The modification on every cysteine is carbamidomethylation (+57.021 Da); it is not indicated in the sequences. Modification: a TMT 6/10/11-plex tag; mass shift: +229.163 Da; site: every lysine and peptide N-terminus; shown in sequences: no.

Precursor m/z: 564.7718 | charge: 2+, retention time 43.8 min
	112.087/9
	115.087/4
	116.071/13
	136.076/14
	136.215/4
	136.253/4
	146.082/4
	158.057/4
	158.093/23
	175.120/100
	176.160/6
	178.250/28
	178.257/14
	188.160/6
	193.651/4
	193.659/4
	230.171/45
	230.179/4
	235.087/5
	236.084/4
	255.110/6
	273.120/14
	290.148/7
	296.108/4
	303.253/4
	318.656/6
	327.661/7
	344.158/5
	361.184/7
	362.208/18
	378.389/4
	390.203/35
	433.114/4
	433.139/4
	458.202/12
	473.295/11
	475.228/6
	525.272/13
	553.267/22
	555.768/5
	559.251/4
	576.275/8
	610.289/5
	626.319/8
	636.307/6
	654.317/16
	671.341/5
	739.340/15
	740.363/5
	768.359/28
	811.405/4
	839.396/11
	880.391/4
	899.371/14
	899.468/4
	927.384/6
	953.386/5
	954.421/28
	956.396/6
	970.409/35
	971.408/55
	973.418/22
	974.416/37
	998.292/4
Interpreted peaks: 175.120 y1; 290.148 y2; 361.184 y3; 475.228 y4; 576.275 y5; 739.340 y6; 390.203 b1; 553.267 b2; 654.317 b3; 768.359 b4; 839.396 b5; 954.421 b6; 158.093 y1-NH3; 273.120 y2-NH3; 344.158 y3-NH3; 458.202 y4-NH3; 559.251 y5-NH3; 636.307 b3-H2O; 362.208 a1; 525.272 a2; 626.319 a3; 740.363 a4; 811.405 a5; 555.768 precursor-H2O²⁺; 112.087 Imm-R-NH3; 136.076 Imm-Y; 230.171 intact tag
ID: CYTNADR, probability 99%
Calculated mass: 1127.5232 Da
Precursor error: +5.1 ppm
Matched intensity: 57%
Cleavages seen: 6 of 6
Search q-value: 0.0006
From protein: Uncharacterized protein (Dhaf_3108, B8G070)
Precursor neutral mass: 1127.529 Da

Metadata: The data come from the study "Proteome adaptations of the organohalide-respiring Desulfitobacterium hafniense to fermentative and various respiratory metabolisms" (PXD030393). The sample analysed here came from Desulfitobacterium hafniense DCB-2. Experimental condition: strain: DCB-2; material: cells; extract: OFF-Gel peptide fraction; fraction: 06. Protease used: trypsin. Measured on Orbitrap Fusion Lumos (HCD).